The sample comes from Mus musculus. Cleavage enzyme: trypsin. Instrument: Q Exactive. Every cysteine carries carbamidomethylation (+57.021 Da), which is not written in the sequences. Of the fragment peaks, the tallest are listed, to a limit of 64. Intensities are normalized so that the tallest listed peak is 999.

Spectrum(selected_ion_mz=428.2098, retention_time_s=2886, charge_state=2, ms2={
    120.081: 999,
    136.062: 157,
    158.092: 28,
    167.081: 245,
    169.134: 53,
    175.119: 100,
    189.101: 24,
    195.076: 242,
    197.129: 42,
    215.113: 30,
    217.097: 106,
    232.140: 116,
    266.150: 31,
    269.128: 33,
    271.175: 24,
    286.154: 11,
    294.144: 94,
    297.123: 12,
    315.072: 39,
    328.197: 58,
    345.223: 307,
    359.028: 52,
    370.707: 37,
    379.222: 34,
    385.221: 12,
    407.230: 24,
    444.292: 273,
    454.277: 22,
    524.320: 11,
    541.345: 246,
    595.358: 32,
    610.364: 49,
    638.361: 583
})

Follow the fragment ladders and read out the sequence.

For the precursor at m/z 428.2098 in charge state 2+, the neutral mass is 854.405 Da.

Beginning at water plus a proton (19.018), read the y ions from the C-terminus:
y1 175.119: +156.101 = R
y2 232.140: +57.021 = G
y3 345.223: +113.083 = L/I
y4 444.292: +99.069 = V
y5 541.345: +97.053 = P
From the last y ion up to MH+: 314.07 = a gap of unknown composition

These singly charged ions give only part of the sequence: [gap 314.07]PVLGR. I and L are not distinguished.

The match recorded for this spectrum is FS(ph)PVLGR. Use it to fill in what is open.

FS(ph) accounts for the 314.07 gap (calc. 314.067).
Whole peptide: calculated 854.405 Da, measured 854.405.

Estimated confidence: 0.99
Fragment annotation:
120.081 imm(F)
158.092 y1-NH3
169.134 int PV-CO
175.119 y1
197.129 int PV
215.113 y2-NH3
217.097 b2-H3PO4
232.140 y2
271.175 y5²⁺
315.072 b2
328.197 y3-NH3
345.223 y3
379.222 prec-H3PO4²⁺
444.292 y4
524.320 y5-NH3
541.345 y5
610.364 y6-H3PO4